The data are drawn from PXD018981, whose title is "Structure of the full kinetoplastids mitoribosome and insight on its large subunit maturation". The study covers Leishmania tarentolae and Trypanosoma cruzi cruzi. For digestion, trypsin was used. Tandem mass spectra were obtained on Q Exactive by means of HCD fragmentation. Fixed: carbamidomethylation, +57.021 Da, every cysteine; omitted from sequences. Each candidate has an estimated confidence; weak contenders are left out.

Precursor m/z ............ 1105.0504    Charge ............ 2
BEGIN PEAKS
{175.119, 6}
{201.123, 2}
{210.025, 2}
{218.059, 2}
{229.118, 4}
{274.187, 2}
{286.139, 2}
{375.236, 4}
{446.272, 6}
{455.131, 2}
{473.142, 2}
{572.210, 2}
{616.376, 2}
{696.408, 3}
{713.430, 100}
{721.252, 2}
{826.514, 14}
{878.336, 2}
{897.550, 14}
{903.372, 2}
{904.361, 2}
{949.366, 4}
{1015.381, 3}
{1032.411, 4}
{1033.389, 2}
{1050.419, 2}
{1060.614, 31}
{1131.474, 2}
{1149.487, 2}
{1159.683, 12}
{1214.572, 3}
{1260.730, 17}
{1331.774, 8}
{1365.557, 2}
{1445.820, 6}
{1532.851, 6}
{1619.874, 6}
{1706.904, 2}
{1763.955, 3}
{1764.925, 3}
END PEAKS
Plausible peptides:
1. VEGCGSSSNATVYAIPGLATVR - very high
Modified residues: only the fixed ones
Formula: C93H153N27O33S
Calculated mass: 2208.0845 Da
Precursor error: +0.8 ppm
Intensity explained: 91%
Bond coverage: 18 of 21
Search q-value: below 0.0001
Protein match: DUF4139 domain-containing protein (LtaPh_3010400, A0A640KT96)
Position in protein: 350-371
Order not shown by the fragments: V1-E2, C4-G5, G17-L18
Fragment annotation:
175.119	y1+
201.123	a2+
218.059	internal GC
229.118	b2+
274.187	y2+
286.139	b3+
375.236	y3+
446.272	y4+
572.210	b6-H2O+
616.376	y6+
696.408	y7-NH3+
713.430	y7+
826.514	y8+
878.336	b9+
897.550	y9+
949.366	b10+
1032.411	b11-H2O+
1033.389	b11-NH3+
1050.419	b11+
1060.614	y10+
1131.474	b12-H2O+
1149.487	b12+
1159.683	y11+
1260.730	y12+
1331.774	y13+
1445.820	y14+
1532.851	y15+
1619.874	y16+
1706.904	y17+